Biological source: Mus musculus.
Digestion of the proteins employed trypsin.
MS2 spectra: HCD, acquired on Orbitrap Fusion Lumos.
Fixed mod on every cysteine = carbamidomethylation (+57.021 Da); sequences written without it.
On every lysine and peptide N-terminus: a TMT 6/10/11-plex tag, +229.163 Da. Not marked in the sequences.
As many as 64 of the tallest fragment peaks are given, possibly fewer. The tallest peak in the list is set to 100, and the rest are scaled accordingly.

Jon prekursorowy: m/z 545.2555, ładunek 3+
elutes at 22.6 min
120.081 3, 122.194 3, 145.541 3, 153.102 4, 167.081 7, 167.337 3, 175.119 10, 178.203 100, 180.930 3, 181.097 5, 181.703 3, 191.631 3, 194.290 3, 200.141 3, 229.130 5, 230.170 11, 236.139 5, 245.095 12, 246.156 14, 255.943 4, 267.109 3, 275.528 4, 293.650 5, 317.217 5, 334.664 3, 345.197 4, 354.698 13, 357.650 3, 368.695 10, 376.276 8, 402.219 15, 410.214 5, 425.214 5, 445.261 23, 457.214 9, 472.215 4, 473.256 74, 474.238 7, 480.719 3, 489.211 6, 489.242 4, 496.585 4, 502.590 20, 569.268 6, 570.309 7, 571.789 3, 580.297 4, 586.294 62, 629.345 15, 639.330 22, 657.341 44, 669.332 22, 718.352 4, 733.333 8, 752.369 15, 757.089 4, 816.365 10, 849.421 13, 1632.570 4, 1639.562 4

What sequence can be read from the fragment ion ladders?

The 3+ precursor at m/z 545.2555 corresponds to a neutral mass of 1632.745 Da.

From the C-terminus, the y series, with water plus one proton (19.018) as its origin:
y1 175.119: +156.101 = R
y2 246.156: +71.037 = A
y4 489.242: +243.086 = possibly D + Q, or E + N, or G + W (order not shown)
y5 586.294: +97.052 = P
y6 733.333: +147.039 = M(+15.99)
From the last y ion to the intact peptide (MH+): 900.42 = a gap, not read here

b series | from N-terminus | start H+ (1.007):
b1 345.197: +344.190 = D with the terminal +229.16
b2 402.219: +57.022 = G
b3 473.256: +71.037 = A
b4 570.309: +97.053 = P
b5 657.341: +87.032 = S

Across the two ladders, b 657.341 to the complement of y 733.333: 244.09 = possibly D + E, or M(+15.99) + P (order not shown)

That gives DGAPS[244.09 Da]M(ox)P[243.086 Da]AR; these steps do not settle the rest.

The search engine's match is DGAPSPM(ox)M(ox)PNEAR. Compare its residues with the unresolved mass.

244.09 = PM(ox) (calculated 244.088)
243.086 = NE (calculated 243.086)
Whole peptide: calculated 1632.744 Da, measured 1632.745.

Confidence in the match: 0.99
Annotated peaks: 175.12 = y1 +R | 246.16 = y2 +A | 489.24 = y4 +NE | 586.29 = y5 +P | 293.65 = y5^2 | 733.33 = y6 +M(ox) | 489.21 = y8^2 +PM(ox) | 345.20 = b1 +D | 402.22 = b2 +G | 473.26 = b3 +A | 570.31 = b4 +P | 657.34 = b5 +S | 229.13 = y2-17 | 472.22 = y4-17 | 569.27 = y5-17 | 669.33 = y6-64 | 816.37 = y7-64 | 457.21 = y8-64^2 | 639.33 = b5-18 | 445.26 = a3 | 629.35 = a5 | 245.10 = internal PM(ox) | 230.17 = cleaved tag